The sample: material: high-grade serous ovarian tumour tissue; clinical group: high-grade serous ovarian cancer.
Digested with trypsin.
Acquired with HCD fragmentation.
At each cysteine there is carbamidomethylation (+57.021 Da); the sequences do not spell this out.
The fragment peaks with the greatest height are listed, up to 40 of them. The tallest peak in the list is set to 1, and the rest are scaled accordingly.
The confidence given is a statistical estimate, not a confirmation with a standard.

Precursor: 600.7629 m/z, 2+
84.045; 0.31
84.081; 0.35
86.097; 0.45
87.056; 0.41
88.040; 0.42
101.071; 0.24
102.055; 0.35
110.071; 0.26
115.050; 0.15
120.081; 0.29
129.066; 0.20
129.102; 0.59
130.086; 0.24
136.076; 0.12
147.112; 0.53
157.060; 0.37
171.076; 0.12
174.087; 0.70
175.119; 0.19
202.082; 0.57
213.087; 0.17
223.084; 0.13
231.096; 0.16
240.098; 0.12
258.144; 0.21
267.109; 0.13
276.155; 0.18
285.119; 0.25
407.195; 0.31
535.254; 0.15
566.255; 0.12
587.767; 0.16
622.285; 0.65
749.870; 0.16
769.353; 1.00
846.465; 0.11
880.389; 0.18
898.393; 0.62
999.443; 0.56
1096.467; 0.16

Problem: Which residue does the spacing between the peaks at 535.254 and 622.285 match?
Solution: A residue mass of 87.032, that of serine (S), matches the observed gap of 87.031.

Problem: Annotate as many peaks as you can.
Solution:
- y1, 147.112
- y2, 276.155
- y3, 407.195
- y4, 535.254
- y5, 622.285
- y6, 769.353
- y7, 898.393
- y8, 999.443
- b2, 202.082
- y1-H2O, 129.102
- y1-NH3, 130.086
- y2-H2O, 258.144
- y7-H2O, 880.389
- b3-H2O, 285.119
- a1, 87.056
- a2, 174.087
- internal TE-H2O, 213.087
- internal TE, 231.096
- imm. E-H2O, 84.045
- imm. K-NH3, 84.081
- imm. Q, 101.071
- imm. E, 102.055
- imm. F, 120.081

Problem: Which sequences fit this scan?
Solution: NSTEFSQMEK (prob. 99%)

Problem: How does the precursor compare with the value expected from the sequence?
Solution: Expected m/z 600.7637; deviation -1.3 ppm.

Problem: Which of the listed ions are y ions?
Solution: y1, y2, y3, y4, y5, y6, y7 and y8.

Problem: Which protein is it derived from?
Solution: Nucleolar protein 8 (NOL8, Q76FK4), residues 396 to 405.

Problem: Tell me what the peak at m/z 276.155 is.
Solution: The signal at m/z 276.155 is annotated y2: the last 2 residues (EK), charge 1+.